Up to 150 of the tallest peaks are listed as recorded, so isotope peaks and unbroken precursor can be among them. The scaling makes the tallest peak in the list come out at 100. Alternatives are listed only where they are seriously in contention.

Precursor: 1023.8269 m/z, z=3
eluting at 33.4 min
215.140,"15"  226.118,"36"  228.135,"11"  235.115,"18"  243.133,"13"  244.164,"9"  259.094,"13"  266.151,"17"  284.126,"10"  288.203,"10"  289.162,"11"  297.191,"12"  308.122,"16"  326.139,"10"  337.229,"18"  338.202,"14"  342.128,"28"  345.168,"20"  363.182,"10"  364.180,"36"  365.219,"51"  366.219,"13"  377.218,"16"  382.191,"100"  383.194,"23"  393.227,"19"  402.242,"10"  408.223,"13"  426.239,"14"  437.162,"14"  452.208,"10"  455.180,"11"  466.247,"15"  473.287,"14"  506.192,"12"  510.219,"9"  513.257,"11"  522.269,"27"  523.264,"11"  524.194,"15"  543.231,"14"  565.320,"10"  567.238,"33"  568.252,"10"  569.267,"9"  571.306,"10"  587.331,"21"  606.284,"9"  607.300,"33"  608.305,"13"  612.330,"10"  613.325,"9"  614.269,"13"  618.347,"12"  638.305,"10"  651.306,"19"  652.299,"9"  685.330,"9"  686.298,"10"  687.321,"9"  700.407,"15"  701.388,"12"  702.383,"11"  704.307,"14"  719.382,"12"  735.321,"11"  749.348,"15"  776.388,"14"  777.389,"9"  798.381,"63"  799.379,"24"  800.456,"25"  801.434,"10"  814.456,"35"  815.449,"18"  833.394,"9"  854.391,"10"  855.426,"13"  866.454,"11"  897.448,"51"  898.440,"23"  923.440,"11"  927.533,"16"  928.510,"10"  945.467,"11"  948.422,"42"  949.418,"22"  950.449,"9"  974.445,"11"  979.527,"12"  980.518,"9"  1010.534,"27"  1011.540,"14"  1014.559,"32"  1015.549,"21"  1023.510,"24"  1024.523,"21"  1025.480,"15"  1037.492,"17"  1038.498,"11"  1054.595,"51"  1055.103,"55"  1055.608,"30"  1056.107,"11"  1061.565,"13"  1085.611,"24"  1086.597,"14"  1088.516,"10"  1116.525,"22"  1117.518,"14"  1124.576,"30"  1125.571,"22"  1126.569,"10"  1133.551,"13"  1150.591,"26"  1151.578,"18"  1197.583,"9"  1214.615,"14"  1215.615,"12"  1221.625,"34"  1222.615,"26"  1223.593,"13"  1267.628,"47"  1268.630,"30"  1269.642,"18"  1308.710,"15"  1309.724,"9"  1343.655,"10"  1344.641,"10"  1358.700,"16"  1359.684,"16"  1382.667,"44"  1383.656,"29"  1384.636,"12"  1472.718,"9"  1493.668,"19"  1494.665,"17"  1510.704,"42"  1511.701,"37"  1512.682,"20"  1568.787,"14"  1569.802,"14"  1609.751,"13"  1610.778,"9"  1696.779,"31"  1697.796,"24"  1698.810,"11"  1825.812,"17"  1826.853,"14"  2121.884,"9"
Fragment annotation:
284.126  int. DPA
297.191  int. PAK
342.128  int. PED
364.180  b3-H2O
382.191  b3
383.194  b3 M+1
393.227  y3
426.239  int. PAKE
510.219  int. PEDPA
522.269  y4
567.238  int. PQPED
607.300  b5
608.305  b5 M+1
651.306  y5
687.321  b12++
798.381  y6
799.379  y6 M+1
833.394  b7
897.448  y7
948.422  b8
949.418  b8 M+1
1010.534  y8
1011.540  y8 M+1
1088.516  a10
1116.525  b10
1124.576  y9
1125.571  y9 M+1
1126.569  y9 M+2
1223.593  y21-NH3++
1267.628  y10
1268.630  y10 M+1
1269.642  y10 M+2
1344.641  y23++
1382.667  y11
1493.668  y12-NH3
1494.665  y12-NH3 M+1
1510.704  y12
1511.701  y12 M+1
Proposed peptide: LMHPQPEDPAKESVQDE(+14.02)NLVFEEFAR, 0.90
PTMs: methylation on E17 | Elemental formula: C135H205N35O45S | Mass error: +1.3 ppm | Bonds covered: 16 of 25 | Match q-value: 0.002 | Protein's organism: Mus musculus | Precursor neutral mass: 3068.459 Da | Residues whose order the peaks leave open: L1-H3, P4-Q5, P6-E7, P9-A10, K11-E12, S13-V14, F24-R26

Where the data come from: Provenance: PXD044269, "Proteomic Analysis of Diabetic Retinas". The sample comes from Mus musculus. Sample conditions: strain: C57BL/6J; material: retina; extract: global proteome (no glycan enrichment). Digested with trypsin. Fragmentation was carried out by HCD, with LTQ Orbitrap Velos as the instrument.